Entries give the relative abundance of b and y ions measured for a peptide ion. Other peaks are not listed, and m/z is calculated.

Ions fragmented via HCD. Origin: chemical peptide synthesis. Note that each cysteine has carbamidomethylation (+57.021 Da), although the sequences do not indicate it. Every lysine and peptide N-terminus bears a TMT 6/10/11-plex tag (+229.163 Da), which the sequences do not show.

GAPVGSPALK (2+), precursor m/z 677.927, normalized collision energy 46
- pk 287.192 100 = b(1)
- pk 358.229 98 = b(2)
- pk 376.276 58 = y(1)
- pk 455.282 17 = b(3)
- pk 489.360 31 = y(2)
- pk 554.350 20 = b(4)
- pk 560.397 11 = y(3)
- pk 611.371 28 = b(5)
- pk 657.450 53 = y(4)
- pk 698.403 26 = b(6)
- pk 744.482 8 = y(5)
- pk 801.503 13 = y(6)
- pk 866.493 7 = b(8)
- pk 900.572 3 = y(7)
- pk 979.577 4 = b(9)
- pk 997.624 7 = y(8)

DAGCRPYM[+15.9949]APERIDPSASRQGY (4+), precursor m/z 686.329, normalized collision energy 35
- pk 182.081 4 = y(1)
- pk 239.103 3 = y(2)
- pk 345.197 9 = b(1)
- pk 395.197 22 = b(5)++
- pk 416.234 3 = b(2)
- pk 433.212 3 = y(8)++
- pk 473.256 6 = b(3)
- pk 550.596 3 = b(12)+++
- pk 588.290 3 = b(13)+++
- pk 598.773 3 = b(8)++
- pk 610.294 3 = y(5)
- pk 625.318 6 = y(11)++
- pk 626.633 91 = b(14)+++
- pk 633.286 4 = b(4)
- pk 634.292 7 = b(9)++
- pk 681.331 4 = y(6)
- pk 682.818 4 = b(10)++
- pk 711.673 1 = b(17)+++
- pk 738.365 4 = y(13)++
- pk 747.339 4 = b(11)++
- pk 768.363 3 = y(7)
- pk 773.884 4 = y(14)++
- pk 800.039 3 = y(21)+++
- pk 847.402 4 = y(15)++
- pk 865.416 100 = y(8)
- pk 977.460 1 = y(17)++

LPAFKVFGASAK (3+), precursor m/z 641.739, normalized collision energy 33
- pk 343.254 88 = b(1)
- pk 376.276 6 = y(1)
- pk 440.307 1 = b(2)
- pk 447.313 4 = y(2)
- pk 508.339 13 = b(5)++
- pk 511.344 2 = b(3)
- pk 534.345 8 = y(3)
- pk 557.873 22 = b(6)++
- pk 605.382 5 = y(4)
- pk 631.407 22 = b(7)++
- pk 633.403 5 = y(8)++
- pk 658.413 2 = b(4)
- pk 659.918 7 = b(8)++
- pk 662.403 17 = y(5)
- pk 695.437 7 = b(9)++
- pk 706.937 5 = y(9)++
- pk 738.953 3 = b(10)++
- pk 742.456 2 = y(10)++
- pk 774.471 2 = b(11)++
- pk 790.982 100 = y(11)++
- pk 809.472 11 = y(6)
- pk 908.540 4 = y(7)

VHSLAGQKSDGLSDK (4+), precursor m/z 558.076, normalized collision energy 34
- pk 233.652 29 = b(2)++
- pk 277.168 71 = b(3)++
- pk 289.671 8 = y(3)++
- pk 329.239 12 = b(1)
- pk 333.710 42 = b(4)++
- pk 369.229 46 = b(5)++
- pk 376.276 62 = y(1)
- pk 397.740 12 = b(6)++
- pk 427.268 25 = b(8)+++
- pk 456.278 4 = b(9)+++
- pk 461.769 12 = b(7)++
- pk 466.298 29 = b(2)
- pk 491.303 38 = y(2)
- pk 494.621 21 = b(10)+++
- pk 513.628 38 = b(11)+++
- pk 551.323 4 = b(12)+++
- pk 553.330 54 = b(3)
- pk 578.335 100 = y(3)
- pk 580.333 8 = b(13)+++
- pk 640.398 8 = b(8)++
- pk 654.382 25 = y(8)++
- pk 666.414 8 = b(4)
- pk 718.411 17 = y(9)++
- pk 737.451 8 = b(5)
- pk 741.427 8 = b(10)++
- pk 746.922 62 = y(10)++
- pk 748.440 25 = y(5)
- pk 769.938 25 = b(11)++
- pk 782.441 75 = y(11)++
- pk 794.472 4 = b(6)
- pk 826.480 8 = b(12)++
- pk 838.983 4 = y(12)++
- pk 863.467 4 = y(6)
- pk 950.499 8 = y(7)